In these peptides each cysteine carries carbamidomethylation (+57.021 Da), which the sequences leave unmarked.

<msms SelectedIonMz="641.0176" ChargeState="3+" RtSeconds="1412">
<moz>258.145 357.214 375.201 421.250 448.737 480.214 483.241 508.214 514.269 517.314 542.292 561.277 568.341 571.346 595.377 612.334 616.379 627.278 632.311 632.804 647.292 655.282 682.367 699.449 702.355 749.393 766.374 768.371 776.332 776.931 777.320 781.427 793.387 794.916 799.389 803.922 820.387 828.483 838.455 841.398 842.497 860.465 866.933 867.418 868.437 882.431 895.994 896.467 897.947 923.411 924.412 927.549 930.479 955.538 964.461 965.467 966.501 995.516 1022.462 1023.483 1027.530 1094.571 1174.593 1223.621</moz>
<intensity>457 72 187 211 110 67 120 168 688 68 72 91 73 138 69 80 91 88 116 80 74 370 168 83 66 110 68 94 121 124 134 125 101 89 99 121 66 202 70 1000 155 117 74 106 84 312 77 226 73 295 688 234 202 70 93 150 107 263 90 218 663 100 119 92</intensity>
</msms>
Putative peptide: HAVIFGGVGQNPQVQTLR (strong)
Chemical formula: C85H137N27O24
Calculated mass: 1920.0330 Da
Precursor mass error: -1.0 ppm
Intensity explained: 9%
Protein match: DEAD-box ATP-dependent RNA helicase RhpA (MXAN_4081, Q1D514)
Location: 105-122
Species: Myxococcus xanthus
Residues whose order the peaks leave open: H1-I4, F5-G7, N11-Q13, Q15-R18
Peak assignments:
ion	m/z
b4	421.250
y4	517.314
y9++	542.292
y5	616.379
b7	682.367
b8	781.427
b9	838.455
y8	955.538
b10	966.501
Probable second peptide in the scan: KIPDSAHFPPDIDTLEK/3 at m/z 641.67, with b6 612.334, b7 749.393, y8 930.479, y9 1027.530, y10 1174.593

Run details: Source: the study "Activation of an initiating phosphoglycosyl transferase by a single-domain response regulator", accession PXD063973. Sampled organism(s): Myxococcus xanthus DK 1622. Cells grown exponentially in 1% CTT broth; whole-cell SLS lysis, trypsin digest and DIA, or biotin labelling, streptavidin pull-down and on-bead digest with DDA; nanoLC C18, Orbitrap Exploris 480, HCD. Sample conditions: strain: DK1622 background; material: cells. The protease used was trypsin. Spectra from Orbitrap Exploris 480, fragmentation method HCD.